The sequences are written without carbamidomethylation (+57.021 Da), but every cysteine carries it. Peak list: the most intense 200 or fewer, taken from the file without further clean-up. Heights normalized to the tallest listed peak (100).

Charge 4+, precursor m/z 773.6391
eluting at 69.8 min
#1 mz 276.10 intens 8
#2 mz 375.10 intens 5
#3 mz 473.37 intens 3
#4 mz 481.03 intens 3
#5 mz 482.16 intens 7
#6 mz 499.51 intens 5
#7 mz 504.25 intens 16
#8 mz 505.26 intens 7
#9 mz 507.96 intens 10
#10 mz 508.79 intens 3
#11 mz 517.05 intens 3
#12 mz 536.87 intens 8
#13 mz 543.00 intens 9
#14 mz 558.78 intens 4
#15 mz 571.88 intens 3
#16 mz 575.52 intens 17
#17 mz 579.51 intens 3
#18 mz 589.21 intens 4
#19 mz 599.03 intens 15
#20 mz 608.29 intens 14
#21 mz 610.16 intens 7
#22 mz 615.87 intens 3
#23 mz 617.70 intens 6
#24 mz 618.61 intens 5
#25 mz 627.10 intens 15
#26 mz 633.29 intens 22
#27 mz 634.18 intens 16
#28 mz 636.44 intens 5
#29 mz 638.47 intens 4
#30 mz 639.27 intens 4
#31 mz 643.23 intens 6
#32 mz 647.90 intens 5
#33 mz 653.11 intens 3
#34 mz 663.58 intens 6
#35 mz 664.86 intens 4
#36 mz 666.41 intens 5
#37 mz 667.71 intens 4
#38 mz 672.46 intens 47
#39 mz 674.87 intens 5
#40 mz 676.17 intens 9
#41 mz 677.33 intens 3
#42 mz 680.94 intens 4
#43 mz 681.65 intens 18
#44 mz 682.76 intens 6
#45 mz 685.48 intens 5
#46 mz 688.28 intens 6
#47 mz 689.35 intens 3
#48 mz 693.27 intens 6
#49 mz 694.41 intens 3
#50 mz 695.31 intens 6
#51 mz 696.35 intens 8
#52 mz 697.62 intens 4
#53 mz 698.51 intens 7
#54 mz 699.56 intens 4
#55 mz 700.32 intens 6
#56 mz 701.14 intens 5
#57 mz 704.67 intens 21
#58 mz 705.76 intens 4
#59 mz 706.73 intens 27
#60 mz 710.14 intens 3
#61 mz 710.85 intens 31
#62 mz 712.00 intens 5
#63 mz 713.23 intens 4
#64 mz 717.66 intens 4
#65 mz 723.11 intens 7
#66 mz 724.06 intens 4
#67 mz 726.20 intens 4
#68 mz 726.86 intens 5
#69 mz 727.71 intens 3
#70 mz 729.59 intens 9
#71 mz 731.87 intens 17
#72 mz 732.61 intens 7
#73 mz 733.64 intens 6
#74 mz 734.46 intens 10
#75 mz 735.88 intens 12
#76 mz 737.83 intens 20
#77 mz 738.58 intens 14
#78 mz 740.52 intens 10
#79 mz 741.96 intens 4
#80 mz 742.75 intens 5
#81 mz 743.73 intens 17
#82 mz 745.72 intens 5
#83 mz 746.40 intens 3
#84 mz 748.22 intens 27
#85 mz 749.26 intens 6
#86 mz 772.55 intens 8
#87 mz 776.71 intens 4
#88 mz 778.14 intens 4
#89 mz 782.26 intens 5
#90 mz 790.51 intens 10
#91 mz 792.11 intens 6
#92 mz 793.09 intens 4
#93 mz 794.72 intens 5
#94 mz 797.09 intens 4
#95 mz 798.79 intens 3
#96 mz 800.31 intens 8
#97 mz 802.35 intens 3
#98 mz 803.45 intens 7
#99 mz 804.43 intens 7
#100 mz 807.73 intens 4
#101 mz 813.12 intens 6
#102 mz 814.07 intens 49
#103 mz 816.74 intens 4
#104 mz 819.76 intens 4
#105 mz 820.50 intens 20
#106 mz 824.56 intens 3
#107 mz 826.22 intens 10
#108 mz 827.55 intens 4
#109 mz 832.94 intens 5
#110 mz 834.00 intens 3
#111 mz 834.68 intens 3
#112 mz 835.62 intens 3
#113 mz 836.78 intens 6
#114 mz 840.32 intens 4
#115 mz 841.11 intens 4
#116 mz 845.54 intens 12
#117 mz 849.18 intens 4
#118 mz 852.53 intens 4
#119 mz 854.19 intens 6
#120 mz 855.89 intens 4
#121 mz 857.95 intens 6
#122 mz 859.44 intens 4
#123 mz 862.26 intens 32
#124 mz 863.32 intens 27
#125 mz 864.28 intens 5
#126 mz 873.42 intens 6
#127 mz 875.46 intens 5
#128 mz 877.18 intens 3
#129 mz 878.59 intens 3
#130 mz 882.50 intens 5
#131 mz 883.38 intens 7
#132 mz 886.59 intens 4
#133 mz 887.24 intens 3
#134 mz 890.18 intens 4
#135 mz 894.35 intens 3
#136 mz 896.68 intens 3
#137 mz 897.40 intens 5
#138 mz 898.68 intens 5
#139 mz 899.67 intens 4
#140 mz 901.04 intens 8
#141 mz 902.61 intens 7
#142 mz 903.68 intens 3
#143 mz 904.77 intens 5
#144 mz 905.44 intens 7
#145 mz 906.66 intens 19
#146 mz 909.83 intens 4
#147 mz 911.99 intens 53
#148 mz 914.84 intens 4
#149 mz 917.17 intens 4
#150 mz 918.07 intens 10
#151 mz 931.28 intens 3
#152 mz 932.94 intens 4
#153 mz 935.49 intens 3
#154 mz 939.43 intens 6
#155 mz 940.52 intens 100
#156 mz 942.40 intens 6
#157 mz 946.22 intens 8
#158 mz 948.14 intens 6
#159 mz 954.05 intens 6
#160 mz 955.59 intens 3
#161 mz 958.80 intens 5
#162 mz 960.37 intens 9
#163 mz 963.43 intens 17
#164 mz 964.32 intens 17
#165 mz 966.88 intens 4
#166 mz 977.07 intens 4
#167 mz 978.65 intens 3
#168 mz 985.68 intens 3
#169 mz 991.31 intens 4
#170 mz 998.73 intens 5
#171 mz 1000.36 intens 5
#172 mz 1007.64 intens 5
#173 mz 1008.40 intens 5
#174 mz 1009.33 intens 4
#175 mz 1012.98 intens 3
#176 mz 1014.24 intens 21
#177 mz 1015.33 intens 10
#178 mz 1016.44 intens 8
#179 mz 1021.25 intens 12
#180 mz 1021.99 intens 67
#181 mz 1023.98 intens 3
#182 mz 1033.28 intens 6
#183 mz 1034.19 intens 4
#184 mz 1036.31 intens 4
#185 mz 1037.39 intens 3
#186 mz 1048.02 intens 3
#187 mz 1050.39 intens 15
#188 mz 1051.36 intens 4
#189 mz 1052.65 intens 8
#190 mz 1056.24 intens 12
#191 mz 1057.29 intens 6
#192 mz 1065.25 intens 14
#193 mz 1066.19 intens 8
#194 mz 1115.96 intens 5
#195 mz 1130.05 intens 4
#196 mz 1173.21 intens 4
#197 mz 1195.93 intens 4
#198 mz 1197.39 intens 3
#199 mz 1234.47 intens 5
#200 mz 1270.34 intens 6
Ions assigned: y(2) 276.10 | y(4) 504.25 | y(4) isotope 505.26 | b(16)+++ 608.29 | y(5) 633.29 | b(18)+++ 681.65 | b(19)+++ 710.85 | y(6) 748.22 | y(6) isotope 749.26 | y(14)++ 790.51 | b(22)+++ 820.50 | y(7) or b(15)++ 862.26 | b(24)+++ 906.66 | b(16)++ 911.99 | y(8) 963.43 | y(17)++ 1014.24 | b(18)++ 1021.99 | y(9) 1050.39 | y(9) isotope 1051.36 | b(19)-H2O++ 1056.24 | b(19)++ 1065.25
Sequence: DVKSYIKSSGYRQIPVGYSTNDEEVTR (99%)
Modifications: none
Matched intensity: 26%
Bonds covered: 10 of 26
Protein's organism: Schizosaccharomyces pombe
Observed mass: 3090.527 Da
Stretches of unproven order: D1-G10, Y11-Q13, I14-V16, G17-Y18, T20-N21, T26-R27

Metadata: Organism(s): Schizosaccharomyces pombe OY26. For digestion, Asp-N was used. Tandem mass spectra were obtained on LTQ Orbitrap Elite by means of CID fragmentation. The fragment scans are low resolution (about ±0.5 m/z).